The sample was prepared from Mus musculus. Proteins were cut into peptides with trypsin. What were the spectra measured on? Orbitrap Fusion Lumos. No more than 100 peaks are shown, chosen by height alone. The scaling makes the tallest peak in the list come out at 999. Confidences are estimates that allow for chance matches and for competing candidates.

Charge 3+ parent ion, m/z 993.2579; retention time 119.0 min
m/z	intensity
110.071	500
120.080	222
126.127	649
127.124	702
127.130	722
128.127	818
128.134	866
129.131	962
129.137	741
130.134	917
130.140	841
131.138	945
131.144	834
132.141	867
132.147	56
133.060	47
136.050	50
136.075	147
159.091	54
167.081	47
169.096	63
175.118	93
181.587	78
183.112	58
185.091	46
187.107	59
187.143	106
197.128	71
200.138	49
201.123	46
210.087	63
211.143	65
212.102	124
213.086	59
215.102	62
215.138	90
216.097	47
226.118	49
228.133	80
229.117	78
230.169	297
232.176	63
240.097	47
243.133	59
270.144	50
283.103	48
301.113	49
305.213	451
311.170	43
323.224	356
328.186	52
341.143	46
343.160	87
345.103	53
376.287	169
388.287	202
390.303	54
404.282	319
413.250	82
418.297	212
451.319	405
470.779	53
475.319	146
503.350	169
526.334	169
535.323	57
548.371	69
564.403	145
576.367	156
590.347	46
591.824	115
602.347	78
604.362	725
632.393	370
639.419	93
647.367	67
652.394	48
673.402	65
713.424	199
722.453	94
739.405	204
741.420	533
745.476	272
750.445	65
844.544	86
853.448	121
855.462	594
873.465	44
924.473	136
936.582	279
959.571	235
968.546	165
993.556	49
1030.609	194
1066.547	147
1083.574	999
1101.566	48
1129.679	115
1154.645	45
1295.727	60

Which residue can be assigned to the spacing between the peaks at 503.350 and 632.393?
The step is 129.043; glutamate (E) has residue mass 129.043 and matches it.

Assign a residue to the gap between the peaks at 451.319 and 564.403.
Gap 113.084: leucine or isoleucine (L/I), residue mass 113.084.

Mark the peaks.
immonium F = 120.080; reporter ion = 126.127; reporter ion = 127.124; reporter ion = 127.130; reporter ion = 128.127; reporter ion = 128.134; reporter ion = 129.131; reporter ion = 129.137; reporter ion = 130.134; reporter ion = 130.140; reporter ion = 131.138; reporter ion = 131.144; reporter ion = 132.141; reporter ion = 132.147; immonium Y = 136.075; tag ion = 305.213; internal LVD = 328.186; a1+ = 376.287; b1+ = 404.282; y1+ = 451.319; b2+ = 503.350; y2+ = 564.403; b3+ = 632.393; b4+ = 745.476; internal GPYK[TMTpro] = 750.445; b5+ = 844.544; y5+ = 936.582; b6+ = 959.571; b7+ = 1030.609; b8+ = 1129.679

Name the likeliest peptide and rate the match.
[TMTpro]-VVELVDAVYGPYK[TMTpro]PFQLK[TMTpro]
Estimated confidence: high, 99%

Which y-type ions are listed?
y1, y2 and y5.

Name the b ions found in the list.
b1, b2, b3, b4, b5, b6, b7 and b8.

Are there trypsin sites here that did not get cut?
No.

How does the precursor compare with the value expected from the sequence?
The calculated value is m/z 993.2576, and the resulting error is +0.3 ppm.